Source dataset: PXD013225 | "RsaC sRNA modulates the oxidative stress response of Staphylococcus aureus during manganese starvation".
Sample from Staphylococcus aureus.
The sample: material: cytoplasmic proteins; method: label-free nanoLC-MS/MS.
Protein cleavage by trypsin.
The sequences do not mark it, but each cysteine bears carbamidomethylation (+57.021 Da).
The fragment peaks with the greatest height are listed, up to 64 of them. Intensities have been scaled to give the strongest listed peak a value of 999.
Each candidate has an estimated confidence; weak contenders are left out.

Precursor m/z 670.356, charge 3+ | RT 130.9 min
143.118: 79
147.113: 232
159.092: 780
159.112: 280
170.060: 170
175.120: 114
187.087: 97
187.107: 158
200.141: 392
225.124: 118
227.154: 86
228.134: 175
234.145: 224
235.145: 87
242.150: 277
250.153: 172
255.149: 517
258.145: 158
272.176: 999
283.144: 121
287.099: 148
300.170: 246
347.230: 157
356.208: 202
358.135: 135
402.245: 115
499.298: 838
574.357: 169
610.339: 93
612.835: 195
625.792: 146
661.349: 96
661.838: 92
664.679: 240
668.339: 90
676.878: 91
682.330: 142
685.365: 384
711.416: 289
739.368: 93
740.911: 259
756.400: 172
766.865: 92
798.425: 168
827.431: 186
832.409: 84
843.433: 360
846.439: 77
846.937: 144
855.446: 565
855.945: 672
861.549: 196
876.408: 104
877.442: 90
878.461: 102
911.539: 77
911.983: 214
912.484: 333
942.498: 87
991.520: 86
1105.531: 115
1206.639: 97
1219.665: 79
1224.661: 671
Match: WLNDGAKPTDTVHNILSK
Match confidence: secure
Mods: none; Chemical formula: C89H141N25O28; Calculated mass: 2008.0378 Da; Explained intensity: 57%; Protein: Small ribosomal subunit protein bS16 (rpsP, P66439); Taxon: Staphylococcus aureus; Neutral mass: 2008.046 Da
Fragment annotation:
  272.176 a2
  159.092 Imm-W
  855.945 y16^2+ isotope
  1224.661 y11
  855.446 y16^2+
  200.141 internal-AK
  912.484 y17^2+ isotope
  711.416 y6
  740.911 y14^2+
  300.170 b2
  664.679 precursor-17^3+
  147.113 y1
  234.145 y2
  911.983 y17^2+
  356.208 y6^2+
  612.835 y11^2+
  228.134 internal-LN
  574.357 y5
  798.425 y15^2+
  347.230 y3
  287.099 internal-NDG
  846.937 y16-17^2+
  358.135 internal-NDGA
  1206.639 y11-18
  766.865 b14-17^2+
  676.878 y12^2+
  846.439 y16-18^2+
  911.539 y8